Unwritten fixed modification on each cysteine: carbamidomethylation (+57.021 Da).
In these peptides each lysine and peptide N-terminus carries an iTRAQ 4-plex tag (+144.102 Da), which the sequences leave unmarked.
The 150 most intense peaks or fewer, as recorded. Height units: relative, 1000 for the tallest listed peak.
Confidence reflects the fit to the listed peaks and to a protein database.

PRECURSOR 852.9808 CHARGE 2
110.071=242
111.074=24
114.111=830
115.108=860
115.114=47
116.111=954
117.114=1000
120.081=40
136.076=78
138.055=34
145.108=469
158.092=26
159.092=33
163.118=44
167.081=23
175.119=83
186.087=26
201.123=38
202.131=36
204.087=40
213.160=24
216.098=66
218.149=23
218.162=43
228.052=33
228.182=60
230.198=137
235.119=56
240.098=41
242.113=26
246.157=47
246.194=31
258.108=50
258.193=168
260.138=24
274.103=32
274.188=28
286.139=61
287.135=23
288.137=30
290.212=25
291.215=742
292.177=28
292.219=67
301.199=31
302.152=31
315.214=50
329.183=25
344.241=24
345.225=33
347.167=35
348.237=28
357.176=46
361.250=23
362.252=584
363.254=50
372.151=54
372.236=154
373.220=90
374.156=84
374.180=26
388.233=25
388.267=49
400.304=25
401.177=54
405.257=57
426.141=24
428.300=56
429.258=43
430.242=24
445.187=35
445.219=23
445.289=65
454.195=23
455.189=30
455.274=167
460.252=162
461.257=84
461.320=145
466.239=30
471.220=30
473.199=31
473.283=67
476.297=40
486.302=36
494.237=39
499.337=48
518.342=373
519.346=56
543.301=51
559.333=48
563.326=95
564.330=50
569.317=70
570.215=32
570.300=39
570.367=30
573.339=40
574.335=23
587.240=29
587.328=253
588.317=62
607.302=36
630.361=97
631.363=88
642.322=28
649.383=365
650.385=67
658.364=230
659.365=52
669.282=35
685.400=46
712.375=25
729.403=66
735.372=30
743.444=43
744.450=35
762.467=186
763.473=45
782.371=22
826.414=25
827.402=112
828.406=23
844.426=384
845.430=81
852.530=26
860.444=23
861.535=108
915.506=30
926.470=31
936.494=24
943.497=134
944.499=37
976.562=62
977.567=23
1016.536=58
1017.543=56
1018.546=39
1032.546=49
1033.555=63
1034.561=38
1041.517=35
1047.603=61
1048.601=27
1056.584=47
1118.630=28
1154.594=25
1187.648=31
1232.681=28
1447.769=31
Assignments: 291.215: y1 +K, 362.252: y2 +A, 461.320: y3 +V, 518.342: y4 +G, 649.383: y5 +M, 762.467: y6 +I, 861.535: y7 +V, 976.562: y8 +D, 1047.603: y9 +A, 1118.630: y10 +A, 1232.681: y11 +N, 1447.769: y13 +NT, 258.193: b1 +I, 372.236: b2 +N, 473.283: b3 +T, 587.328: b4 +N, 658.364: b5 +A, 729.403: b6 +A, 844.426: b7 +D, 943.497: b8 +V, 1056.584: b9 +I, 274.188: y1-NH3, 345.225: y2-NH3, 455.274: b3-H2O, 569.317: b4-H2O, 570.300: b4-NH3, 712.375: b6-NH3, 826.414: b7-H2O, 827.402: b7-NH3, 926.470: b8-NH3, 230.198: a1, 344.241: a2, 445.289: a3, 559.333: a4, 915.506: a8, 158.092: internal NA-CO, 186.087: internal NA, 213.160: internal VI, 216.098: internal NT, 258.108: internal AAD, 286.139: internal ADV, 287.135: internal TNA, 288.137: internal MGV, 302.152: internal IMG, 357.176: internal AADV, 372.151: internal NAAD, 401.177: internal NTNA, 145.108: whole tag, 114.111: reporter ion, 115.108: reporter ion, 115.114: reporter ion, 116.111: reporter ion, 117.114: reporter ion, 292.219: y1 M+1, 363.254: y2 M+1, 519.346: y4 M+1, 650.385: y5 M+1, 659.365: b5 M+1, 763.473: y6 M+1, 828.406: b7-NH3 M+1, 845.430: b7 M+1, 944.499: b8 M+1, 977.567: y8 M+1, 1048.601: y9 M+1
Candidate: INTNAADVIMGVAK
Confidence in the match: 99%
Theoretical neutral mass: 1703.9484 Da; Mass error: -0.8 ppm; Cleavages seen: 13 of 13; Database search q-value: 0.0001; Organism: Mus musculus; Measured neutral mass: 1703.947 Da; Peptide ends: one end was not made by the enzyme

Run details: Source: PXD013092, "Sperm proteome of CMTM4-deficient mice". This sample is of Mus musculus origin. Conditions of this sample: material: sperm; itraq mix: Cmtm4 knockout and wild type. The protease here was trypsin. Instrument used: Q Exactive.